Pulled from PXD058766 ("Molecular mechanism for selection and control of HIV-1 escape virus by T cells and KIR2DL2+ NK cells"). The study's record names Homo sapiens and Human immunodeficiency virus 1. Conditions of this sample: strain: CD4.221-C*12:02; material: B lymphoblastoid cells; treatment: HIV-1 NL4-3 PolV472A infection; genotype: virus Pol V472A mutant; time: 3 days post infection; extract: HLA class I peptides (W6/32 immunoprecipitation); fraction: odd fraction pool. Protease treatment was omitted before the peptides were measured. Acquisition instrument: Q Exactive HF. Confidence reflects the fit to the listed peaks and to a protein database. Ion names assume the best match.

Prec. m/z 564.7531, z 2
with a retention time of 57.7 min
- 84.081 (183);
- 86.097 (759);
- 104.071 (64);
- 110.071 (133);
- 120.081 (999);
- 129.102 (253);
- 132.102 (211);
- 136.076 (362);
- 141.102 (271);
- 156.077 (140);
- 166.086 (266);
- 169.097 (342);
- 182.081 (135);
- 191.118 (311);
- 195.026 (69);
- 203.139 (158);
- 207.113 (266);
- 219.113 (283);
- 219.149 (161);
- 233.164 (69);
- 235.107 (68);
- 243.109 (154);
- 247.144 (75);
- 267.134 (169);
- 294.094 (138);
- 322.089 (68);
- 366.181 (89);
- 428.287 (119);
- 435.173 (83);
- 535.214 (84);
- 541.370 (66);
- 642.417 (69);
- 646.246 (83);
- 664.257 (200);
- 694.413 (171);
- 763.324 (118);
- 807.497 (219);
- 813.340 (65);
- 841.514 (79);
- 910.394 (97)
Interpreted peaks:
156.077  y1 +H
243.109  y2 +S
535.214  y4 +YE
664.257  y5 +E
763.324  y6 +V
910.394  y7 +F
219.113  b2 +FA
366.181  b3 +F
646.246  y5-H2O
191.118  a2
110.071  immonium H
120.081  immonium F
136.076  immonium Y
Peptide candidates: {"FAFVEYESH": "secure"}
Elemental formula: C54H69N11O16; Calculated mass: 1127.4924 Da; Mass error: -0.6 ppm; Cleavages seen: 6 of 8; Observed mass: 1127.492 Da